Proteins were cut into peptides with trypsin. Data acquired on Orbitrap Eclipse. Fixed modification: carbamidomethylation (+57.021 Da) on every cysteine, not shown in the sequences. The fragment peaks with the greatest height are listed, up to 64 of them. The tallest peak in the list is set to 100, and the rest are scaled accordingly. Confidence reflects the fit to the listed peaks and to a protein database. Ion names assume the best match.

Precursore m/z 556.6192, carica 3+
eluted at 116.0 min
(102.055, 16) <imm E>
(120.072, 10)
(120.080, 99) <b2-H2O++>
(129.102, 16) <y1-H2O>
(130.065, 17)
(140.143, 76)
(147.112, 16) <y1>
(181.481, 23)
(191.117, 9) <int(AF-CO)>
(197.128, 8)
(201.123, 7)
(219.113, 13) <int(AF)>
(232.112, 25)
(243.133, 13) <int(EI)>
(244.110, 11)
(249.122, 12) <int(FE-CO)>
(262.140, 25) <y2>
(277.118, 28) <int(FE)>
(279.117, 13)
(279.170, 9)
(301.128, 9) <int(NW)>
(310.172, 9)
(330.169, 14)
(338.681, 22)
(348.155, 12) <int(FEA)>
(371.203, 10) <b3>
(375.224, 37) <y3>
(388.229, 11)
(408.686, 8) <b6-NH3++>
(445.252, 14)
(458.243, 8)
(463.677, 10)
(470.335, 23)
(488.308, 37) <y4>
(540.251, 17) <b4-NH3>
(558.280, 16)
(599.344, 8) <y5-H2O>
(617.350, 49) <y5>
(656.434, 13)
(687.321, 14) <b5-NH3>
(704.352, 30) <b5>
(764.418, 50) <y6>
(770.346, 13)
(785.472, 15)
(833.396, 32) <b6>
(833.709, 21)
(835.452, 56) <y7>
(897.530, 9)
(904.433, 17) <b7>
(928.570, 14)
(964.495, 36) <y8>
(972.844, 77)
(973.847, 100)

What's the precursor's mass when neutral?
In daltons, 1666.836, from (m/z − 1.00728) × 3.

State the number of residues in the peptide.
Length: 13 residues.

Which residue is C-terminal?
K = lysine.

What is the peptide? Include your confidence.
KQNWFEAFEILDK
Probability correct: 0.99
Alternative assignments: n/a

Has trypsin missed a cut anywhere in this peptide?
After K1; 1 in total.